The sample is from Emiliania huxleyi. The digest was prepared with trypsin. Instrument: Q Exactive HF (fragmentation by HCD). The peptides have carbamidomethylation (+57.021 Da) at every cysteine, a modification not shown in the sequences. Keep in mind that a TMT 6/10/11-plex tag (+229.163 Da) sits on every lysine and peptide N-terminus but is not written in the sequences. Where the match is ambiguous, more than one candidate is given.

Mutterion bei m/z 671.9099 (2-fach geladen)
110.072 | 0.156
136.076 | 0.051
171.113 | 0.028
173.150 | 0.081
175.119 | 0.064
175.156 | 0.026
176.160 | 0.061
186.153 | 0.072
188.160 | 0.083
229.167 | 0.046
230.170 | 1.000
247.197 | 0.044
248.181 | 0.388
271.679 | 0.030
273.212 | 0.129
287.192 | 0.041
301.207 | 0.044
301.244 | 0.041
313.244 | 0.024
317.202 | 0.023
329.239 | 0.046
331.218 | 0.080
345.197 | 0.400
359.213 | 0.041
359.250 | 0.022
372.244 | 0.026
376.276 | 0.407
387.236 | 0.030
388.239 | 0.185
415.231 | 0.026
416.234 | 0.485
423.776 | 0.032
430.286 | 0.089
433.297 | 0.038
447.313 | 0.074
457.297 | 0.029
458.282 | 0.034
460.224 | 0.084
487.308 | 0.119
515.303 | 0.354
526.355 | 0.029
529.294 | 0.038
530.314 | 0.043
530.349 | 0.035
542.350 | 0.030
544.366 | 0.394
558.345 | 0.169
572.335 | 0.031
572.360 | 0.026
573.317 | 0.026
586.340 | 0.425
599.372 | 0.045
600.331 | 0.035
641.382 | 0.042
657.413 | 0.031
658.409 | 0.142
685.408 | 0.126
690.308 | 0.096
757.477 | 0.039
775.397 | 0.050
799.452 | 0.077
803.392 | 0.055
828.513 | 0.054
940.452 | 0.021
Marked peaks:
171.113 → internal AV
230.170 → cleaved tag
317.202 → a1
345.197 → b1
359.250 → y1-NH3
376.276 → y1
388.239 → a2
416.234 → b2
430.286 → y2-NH3
447.313 → y2
487.308 → a3
515.303 → b3
526.355 → y3-H2O
544.366 → y3
558.345 → a4
586.340 → b4
641.382 → y4-NH3
657.413 → a5
658.409 → y4
685.408 → b5
757.477 → y5
799.452 → b6
828.513 → y6
Call: DAVAVNPAK, very high
Modified residues: only the fixed ones; Elemental formula: C54[13C]8H105N13[15N]2O17; Theoretical neutral mass: 1341.8022 Da; Precursor neutral mass: 1341.805 Da